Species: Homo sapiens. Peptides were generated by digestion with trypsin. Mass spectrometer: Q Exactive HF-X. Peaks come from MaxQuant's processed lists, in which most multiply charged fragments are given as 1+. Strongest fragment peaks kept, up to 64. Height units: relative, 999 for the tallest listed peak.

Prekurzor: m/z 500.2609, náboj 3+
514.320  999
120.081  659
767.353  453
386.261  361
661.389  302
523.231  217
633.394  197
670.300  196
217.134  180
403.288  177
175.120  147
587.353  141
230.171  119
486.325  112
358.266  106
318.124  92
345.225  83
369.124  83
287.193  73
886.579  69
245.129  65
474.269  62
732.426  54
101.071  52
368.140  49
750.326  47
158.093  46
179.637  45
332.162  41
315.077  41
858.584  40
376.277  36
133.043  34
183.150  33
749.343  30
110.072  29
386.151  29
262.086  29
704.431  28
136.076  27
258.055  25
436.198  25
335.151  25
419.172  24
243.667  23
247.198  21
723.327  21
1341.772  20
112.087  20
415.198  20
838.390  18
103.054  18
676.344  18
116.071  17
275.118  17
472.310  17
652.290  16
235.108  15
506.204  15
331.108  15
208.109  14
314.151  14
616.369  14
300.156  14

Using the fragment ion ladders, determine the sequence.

The precursor, m/z 500.2609 with charge state 3+, has neutral mass 1497.761 Da.

From the C-terminus, the y series, with water plus one proton (19.018) as its origin:
y1 175.120: +156.102 = R
y2 335.151: +160.031 = C(+57.02)
y3 436.198: +101.047 = T
y4 523.231: +87.033 = S
y5 670.300: +147.069 = F
y6 767.353: +97.053 = P
y7 838.390: +71.037 = A
Subtracting the last y ion from MH+: 660.38 = a stretch of undetermined residues

b-ion series, N-terminus onward, starting at 1.007 (a proton):
b1 287.193: +286.186 = G with the terminal +229.16
b2 386.261: +99.068 = V
b3 514.320: +128.059 = Q
b4 661.389: +147.069 = F
b5 732.426: +71.037 = A

The peptide that matches is (+229.16)-GVQFAPFSTC(+57.02)R, with a calculated mass of 1497.760 Da.

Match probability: 0.99
Explained peaks:
| m/z | ion |
|---|---|
| 514.320 | b3 |
| 120.081 | imm F |
| 767.353 | y6 |
| 386.261 | b2 |
| 661.389 | b4 |
| 523.231 | y4 |
| 633.394 | a4 |
| 670.300 | y5 |
| 217.134 | int(PF-CO) |
| 175.120 | y1 |
| 230.171 | intact tag |
| 486.325 | a3 |
| 358.266 | a2 |
| 318.124 | y2-NH3 |
| 287.193 | b1 |
| 245.129 | int(PF) |
| 732.426 | b5 |
| 101.071 | imm Q |
| 750.326 | y6-NH3 |
| 158.093 | y1-NH3 |
| 332.162 | int(PFS) |
| 133.043 | imm C(cam) |
| 749.343 | y6-H2O |
| 262.086 | int(TC(+57.02)) |
| 704.431 | a5 |
| 436.198 | y3 |
| 335.151 | y2 |
| 419.172 | y3-NH3 |
| 112.087 | imm R-NH3 |
| 838.390 | y7 |
| 652.290 | y5-H2O |
| 235.108 | int(FS) |
| 506.204 | y4-NH3 |
| 314.151 | int(PFS-H2O) |